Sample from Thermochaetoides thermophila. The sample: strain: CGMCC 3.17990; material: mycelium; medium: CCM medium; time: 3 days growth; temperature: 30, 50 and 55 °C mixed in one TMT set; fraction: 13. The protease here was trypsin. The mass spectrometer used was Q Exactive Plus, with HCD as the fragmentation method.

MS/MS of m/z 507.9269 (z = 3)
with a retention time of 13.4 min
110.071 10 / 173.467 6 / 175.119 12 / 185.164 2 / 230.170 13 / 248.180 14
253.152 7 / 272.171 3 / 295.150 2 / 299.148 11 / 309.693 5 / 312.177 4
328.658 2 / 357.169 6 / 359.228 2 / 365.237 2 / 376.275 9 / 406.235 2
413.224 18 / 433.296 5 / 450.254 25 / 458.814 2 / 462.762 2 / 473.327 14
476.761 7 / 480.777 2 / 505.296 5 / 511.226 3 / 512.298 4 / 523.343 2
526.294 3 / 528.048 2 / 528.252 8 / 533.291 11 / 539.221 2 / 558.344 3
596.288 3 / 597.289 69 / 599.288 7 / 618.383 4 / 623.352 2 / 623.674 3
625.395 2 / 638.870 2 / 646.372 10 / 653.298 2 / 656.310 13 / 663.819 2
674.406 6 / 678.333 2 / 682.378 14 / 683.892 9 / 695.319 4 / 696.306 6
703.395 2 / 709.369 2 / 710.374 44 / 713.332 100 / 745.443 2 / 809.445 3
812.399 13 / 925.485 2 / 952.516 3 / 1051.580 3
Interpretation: [TMT6plex]-YGM[Oxidation]LVGGADTHR
Posterior probability: 99%
Mods: a TMT 6/10/11-plex tag on the N-terminus and oxidation on M3
Matched intensity: 71%
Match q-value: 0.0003
From protein: Nicotinate-nucleotide pyrophosphorylase [carboxylating] (CTHT_0014810, G0S1U1)
Protein positions: 1045-1056
Organism: Chaetomium thermophilum
Measured neutral mass: 1520.759 Da
Order not shown by the fragments: Y1-G2
Marked peaks: 110.071 = H immonium, 175.119 = y1, 230.170 = intact tag, 295.150 = y2-NH3, 312.177 = y2, 328.658 = y6^2, 357.169 = y7^2, 365.237 = a1, 413.224 = y3, 450.254 = b2, 511.226 = y4-NH3, 528.252 = y4, 533.291 = b3-CH4SO, 597.289 = b3, 599.288 = y5, 646.372 = b4-CH4SO, 656.310 = y6, 682.378 = a4, 695.319 = y7-H2O, 696.306 = y7-NH3, 710.374 = b4, 713.332 = y7, 745.443 = b5-CH4SO, 809.445 = b5, 812.399 = y8, 925.485 = y9